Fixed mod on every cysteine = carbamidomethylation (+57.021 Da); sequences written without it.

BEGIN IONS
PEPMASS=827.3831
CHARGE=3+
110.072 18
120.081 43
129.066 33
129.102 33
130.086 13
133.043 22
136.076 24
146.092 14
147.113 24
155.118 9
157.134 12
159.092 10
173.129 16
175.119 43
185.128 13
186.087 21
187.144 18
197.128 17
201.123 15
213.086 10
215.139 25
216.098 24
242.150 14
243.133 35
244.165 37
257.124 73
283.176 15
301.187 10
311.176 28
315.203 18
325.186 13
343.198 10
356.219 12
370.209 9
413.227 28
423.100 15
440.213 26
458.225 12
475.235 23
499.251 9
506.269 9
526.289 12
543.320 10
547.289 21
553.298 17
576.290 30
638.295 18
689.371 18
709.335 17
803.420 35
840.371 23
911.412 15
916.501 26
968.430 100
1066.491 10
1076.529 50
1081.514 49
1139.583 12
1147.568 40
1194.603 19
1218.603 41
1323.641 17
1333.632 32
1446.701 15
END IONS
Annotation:
y1 +R: 175.12
y3 +TH: 413.23
y4 +Y: 576.29
y5 +L: 689.37
y6 +N: 803.42
y7 +L: 916.50
y8 +C: 1076.53
y9 +A: 1147.57
y10 +A: 1218.60
y11 +D: 1333.63
b2 +AG: 129.07
b3 +Q: 257.12
b4 +L: 370.21
b5 +E: 499.25
int LEL: 356.22
int CDM[+15.9949]: 423.10
immonium H: 110.07
immonium C(cam): 133.04
immonium Y: 136.08
Potential peptides:
* AGQLELCDM[+15.9949]LDAACLNLYTHR - 0.99
Matched intensity: 38%
Bonds covered: 14 of 20
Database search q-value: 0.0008

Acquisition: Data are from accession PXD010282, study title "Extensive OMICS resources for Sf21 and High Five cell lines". The study's record names Spodoptera frugiperda and Trichoplusia ni. Conditions of this sample: strain: Sf21; material: cells; extract: tryptic peptides, high pH reversed-phase prefractionated; method: MaxQuant Andromeda peak list, HCD FTMS. Protein digestion was performed with trypsin. Fragment m/z values are singly charged equivalents where a charge could be assigned, and as recorded otherwise.